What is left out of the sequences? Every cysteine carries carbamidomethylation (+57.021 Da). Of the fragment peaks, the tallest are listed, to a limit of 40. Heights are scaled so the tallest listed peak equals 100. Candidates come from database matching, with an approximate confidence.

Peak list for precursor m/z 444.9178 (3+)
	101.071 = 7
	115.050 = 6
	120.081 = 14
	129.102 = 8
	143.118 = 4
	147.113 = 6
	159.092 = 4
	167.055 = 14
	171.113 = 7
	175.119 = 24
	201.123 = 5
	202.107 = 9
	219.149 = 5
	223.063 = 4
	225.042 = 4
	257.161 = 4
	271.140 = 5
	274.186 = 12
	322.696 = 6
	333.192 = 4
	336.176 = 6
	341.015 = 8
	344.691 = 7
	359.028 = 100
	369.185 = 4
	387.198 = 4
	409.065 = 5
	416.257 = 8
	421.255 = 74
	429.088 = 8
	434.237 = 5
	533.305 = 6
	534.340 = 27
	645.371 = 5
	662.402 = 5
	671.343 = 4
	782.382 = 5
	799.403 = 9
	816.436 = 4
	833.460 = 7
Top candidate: LGSK(+114.04)GNQIFVR [secure]
Modified residues: a diglycine remnant of ubiquitin on K4 | Formula: C58H97N19O17 | Monoisotopic mass: 1331.7310 Da | Precursor mass error: +0.4 ppm | Matched intensity: 50% | Cleavages seen: 7 of 10 | Species: Mus musculus | Residues whose order the peaks leave open: L1-G2, S3-K4, G5-N6
Explained peaks: immonium Q 101.071, immonium F 120.081, a2 143.118, b2 171.113, y1 175.119, y2-17 257.161, y2 274.186, b6^2 336.176, internal GSK(+114.04)-18 369.185, internal GSK(+114.04) 387.198, y3 421.255, y4 534.340, y5-17 645.371, y5 662.402, b6 671.343, b7-17 782.382, b7 799.403, y7-17 816.436, y7 833.460

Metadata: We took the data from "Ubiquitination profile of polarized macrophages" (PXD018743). organism=Mus musculus. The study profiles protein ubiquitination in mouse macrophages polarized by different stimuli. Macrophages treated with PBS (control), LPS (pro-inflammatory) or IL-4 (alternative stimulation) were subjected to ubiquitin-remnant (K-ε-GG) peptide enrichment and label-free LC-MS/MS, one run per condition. Conditions of this sample: material: macrophages; treatment: vehicle (PBS); extract: K-ε-GG ubiquitin remnant peptide enrichment. The proteins had been digested by trypsin. Mass spectrometer: Q Exactive. Fragmentation method: HCD.